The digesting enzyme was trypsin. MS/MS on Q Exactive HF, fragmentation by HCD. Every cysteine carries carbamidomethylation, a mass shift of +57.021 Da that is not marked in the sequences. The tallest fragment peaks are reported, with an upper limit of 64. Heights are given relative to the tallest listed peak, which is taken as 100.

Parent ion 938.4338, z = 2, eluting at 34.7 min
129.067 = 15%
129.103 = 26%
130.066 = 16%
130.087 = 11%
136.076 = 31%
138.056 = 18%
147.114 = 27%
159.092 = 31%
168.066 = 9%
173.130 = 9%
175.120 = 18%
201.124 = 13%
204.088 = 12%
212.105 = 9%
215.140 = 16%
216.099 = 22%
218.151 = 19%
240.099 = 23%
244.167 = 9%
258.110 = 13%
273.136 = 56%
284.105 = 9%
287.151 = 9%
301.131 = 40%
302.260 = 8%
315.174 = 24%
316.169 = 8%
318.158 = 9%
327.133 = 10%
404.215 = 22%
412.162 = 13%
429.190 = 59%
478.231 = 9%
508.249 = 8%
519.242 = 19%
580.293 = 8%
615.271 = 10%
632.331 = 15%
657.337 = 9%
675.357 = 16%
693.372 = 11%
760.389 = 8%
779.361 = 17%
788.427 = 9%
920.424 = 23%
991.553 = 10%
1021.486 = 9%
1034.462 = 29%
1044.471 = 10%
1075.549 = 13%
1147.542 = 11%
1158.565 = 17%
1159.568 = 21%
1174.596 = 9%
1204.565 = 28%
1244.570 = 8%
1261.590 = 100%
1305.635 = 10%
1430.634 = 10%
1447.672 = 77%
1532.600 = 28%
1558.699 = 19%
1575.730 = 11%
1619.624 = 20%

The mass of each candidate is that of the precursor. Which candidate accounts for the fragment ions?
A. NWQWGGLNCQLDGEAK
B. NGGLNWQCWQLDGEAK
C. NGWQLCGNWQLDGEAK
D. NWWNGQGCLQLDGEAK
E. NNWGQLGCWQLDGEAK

A
The b and y ions that match come to 16 for A, 6 for B, 6 for C, 8 for D and 6 for E.

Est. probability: 99%
Peak assignments: 147.114 (y1), 218.151 (y2), 404.215 (y4), 519.242 (y5), 632.331 (y6), 760.389 (y7), 920.424 (y8), 1034.462 (y9), 1147.542 (y10), 1204.565 (y11), 1261.590 (y12), 1447.672 (y13), 1575.730 (y14), 301.131 (b2), 429.190 (b3), 615.271 (b4), 129.103 (y1-H2O), 130.087 (y1-NH3), 201.124 (y2-NH3), 1244.570 (y12-NH3), 1430.634 (y13-NH3), 1558.699 (y14-NH3), 779.361 (y14-H2O++), 284.105 (b2-NH3), 412.162 (b3-NH3), 273.136 (a2), 240.099 (int GEA-H2O), 258.110 (int GEA), 159.092 (immonium W)